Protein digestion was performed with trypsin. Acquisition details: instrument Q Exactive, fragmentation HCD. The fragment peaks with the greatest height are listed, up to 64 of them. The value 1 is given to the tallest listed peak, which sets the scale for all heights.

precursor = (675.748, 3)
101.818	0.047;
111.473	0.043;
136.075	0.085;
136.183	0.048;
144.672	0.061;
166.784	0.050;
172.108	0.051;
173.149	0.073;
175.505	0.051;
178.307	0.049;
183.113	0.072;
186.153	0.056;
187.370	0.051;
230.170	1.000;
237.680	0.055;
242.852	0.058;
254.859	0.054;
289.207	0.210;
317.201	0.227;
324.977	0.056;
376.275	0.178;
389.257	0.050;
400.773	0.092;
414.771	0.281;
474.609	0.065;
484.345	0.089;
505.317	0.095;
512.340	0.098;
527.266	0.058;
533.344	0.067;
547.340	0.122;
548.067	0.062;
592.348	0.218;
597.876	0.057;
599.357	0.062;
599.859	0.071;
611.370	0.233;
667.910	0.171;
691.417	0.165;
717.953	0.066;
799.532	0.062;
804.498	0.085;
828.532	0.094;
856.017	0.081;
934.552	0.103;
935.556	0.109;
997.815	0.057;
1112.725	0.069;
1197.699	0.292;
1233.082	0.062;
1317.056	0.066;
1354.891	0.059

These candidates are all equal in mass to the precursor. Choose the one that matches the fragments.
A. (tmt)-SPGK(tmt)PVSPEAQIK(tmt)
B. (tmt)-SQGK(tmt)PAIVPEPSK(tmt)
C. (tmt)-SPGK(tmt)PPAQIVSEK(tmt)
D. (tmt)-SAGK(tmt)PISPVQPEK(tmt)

Choice C, (tmt)-SPGK(tmt)PPAQIVSEK(tmt). Ion types: b and y; matched: 6 for A, 2 for B, 13 for C and 3 for D.

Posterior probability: 99%
Peak annotations: y1 376.275, y2 505.317, y3 592.348, y4 691.417, y5 804.498, y9 1197.699, y9^2 599.357, b1 317.201, b4 828.532, b4^2 414.771, b7^2 547.340, b8^2 611.370, b9^2 667.910, a1 289.207, internal-PGK(tmt) 512.340, intact tag 230.170, y9^2 M+1 599.859